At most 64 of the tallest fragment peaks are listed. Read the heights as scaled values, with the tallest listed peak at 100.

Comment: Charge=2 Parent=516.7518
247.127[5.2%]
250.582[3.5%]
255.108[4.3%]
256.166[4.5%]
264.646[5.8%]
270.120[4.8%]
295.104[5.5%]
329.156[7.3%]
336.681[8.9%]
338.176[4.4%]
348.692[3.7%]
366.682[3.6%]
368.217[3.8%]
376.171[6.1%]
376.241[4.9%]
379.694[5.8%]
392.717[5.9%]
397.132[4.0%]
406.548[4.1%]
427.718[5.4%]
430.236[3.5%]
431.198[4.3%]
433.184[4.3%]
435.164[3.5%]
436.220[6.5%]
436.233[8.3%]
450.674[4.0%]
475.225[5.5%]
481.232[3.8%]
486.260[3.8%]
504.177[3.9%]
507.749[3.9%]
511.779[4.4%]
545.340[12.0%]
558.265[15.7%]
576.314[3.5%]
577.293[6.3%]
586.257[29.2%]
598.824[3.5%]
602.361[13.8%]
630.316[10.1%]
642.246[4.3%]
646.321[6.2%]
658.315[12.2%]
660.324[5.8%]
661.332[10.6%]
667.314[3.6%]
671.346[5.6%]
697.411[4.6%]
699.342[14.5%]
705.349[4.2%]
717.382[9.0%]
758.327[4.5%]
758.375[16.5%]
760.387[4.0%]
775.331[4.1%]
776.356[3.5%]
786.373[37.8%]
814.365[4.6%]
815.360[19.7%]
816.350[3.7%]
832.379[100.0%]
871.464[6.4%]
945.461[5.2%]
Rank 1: SLGDREQLD
Confidence: 0.99
Elemental formula: C41H69N13O18; Explained intensity: 43%; Backbone bonds with an ion: 5 of 8; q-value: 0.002; Source protein: Seed biotin-containing protein SBP65 (LOC101504303, A0A1S2XET4); Position in protein: 127-135; Organism: Cicer arietinum; Order not fixed by the main ion series: G3-D4, R5-E6, L8-D9
Marked peaks:
m/z 247.13: y2+
m/z 329.16: int. GDR
m/z 507.75: parent-H2O++
m/z 630.32: a6+
m/z 658.32: b6+
m/z 660.32: y5+
m/z 758.33: y6-NH3+
m/z 758.38: a7+
m/z 786.37: b7+
m/z 814.37: y7-H2O+
m/z 815.36: y7-NH3+
m/z 832.38: y7+
m/z 945.46: y8+

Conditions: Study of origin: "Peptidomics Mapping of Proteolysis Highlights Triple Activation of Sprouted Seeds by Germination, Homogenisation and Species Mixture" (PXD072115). Endogenous peptides loaded on EvoTips; EvoSep One 30 samples-per-day method on a C18 Endurance column (15 cm), 44 min gradient; timsTOF Pro positive mode with TIMS and PASEF data-dependent acquisition, m/z 100-1700. Instrument: timsTOF Pro.